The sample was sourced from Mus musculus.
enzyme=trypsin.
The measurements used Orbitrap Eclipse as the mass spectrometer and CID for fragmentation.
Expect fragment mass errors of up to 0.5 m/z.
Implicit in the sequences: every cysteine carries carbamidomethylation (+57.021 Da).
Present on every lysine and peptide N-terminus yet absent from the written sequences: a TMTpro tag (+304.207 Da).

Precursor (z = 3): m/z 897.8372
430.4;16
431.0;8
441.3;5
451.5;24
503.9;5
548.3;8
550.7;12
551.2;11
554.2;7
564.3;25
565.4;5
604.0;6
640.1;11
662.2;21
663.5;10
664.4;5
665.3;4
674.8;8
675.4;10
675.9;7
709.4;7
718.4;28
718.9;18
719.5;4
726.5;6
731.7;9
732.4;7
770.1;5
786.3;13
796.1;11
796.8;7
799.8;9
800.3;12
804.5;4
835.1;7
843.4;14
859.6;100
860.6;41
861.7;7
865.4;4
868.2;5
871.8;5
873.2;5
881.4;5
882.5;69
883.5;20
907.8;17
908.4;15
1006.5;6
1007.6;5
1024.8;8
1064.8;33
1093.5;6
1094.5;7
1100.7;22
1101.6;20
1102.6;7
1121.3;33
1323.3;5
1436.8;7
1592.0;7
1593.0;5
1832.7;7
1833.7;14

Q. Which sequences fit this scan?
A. GNSYGVPDDLLYSFPVVIK
Confidence in the match: secure, 99%
Other contenders: none found

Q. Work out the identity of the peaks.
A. 430.4 -> y5^2+, 451.5 -> y1, 503.9 -> y6^2+, 564.3 -> y2, 565.4 -> y2 M+1, 662.2 -> b10^2+, 663.5 -> y3, 664.4 -> y3 M+1, 718.4 -> b11^2+, 726.5 -> b4, 800.3 -> b12^2+, 843.4 -> b13^2+, 859.6 -> y5, 860.6 -> y5 M+1, 865.4 -> b6-17, 882.5 -> b6, 883.5 -> b6 M+1, 907.8 -> b14-18^2+, 1064.8 -> b17^2+, 1094.5 -> b8, 1121.3 -> b18^2+

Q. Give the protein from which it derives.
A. Malate dehydrogenase, cytoplasmic (Mdh1, P14152), residues 275 to 293.